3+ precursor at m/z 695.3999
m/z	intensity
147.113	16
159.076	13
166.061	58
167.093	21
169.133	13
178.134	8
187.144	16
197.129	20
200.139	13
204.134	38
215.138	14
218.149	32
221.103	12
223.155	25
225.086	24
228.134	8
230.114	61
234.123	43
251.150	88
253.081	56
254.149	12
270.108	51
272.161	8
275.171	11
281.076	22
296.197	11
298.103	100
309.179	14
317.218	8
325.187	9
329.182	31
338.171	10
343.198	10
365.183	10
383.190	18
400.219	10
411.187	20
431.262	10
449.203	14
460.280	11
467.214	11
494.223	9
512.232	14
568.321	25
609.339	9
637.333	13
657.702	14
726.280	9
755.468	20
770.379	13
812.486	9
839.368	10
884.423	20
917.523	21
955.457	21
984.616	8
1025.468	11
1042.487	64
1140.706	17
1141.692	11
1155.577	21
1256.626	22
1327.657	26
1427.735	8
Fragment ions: y1 +K at 147.113 | y2 +A at 218.149 | y4 +LE at 460.280 | y7 +PVV at 755.468 | y9 +TK at 984.616 | y11 +GV at 1140.706 | y17 2+ at 917.523 | y18 3+ +H at 657.702 | b2 +IH at 251.150 | b6 at 637.333 | y2-H2O at 200.139 | y3-H2O at 329.182 | a2 at 223.155 | a6 at 609.339 | internal PVV at 296.197 | y11 isotope at 1141.692
Best match: IHGDLTLH[Carbamidomethyl]GVTKPVVLEAK
ID confidence: 40%
Measured neutral mass: 2083.178 Da

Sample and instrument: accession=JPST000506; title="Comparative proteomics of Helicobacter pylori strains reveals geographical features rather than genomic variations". Bacterial cell lysates digested with trypsin, with phosphopeptide analysis; LC-MS/MS on Q Exactive and TripleTOF 5600 instruments. Recorded for this sample: organism: Helicobacter pylori. The sample was digested using trypsin.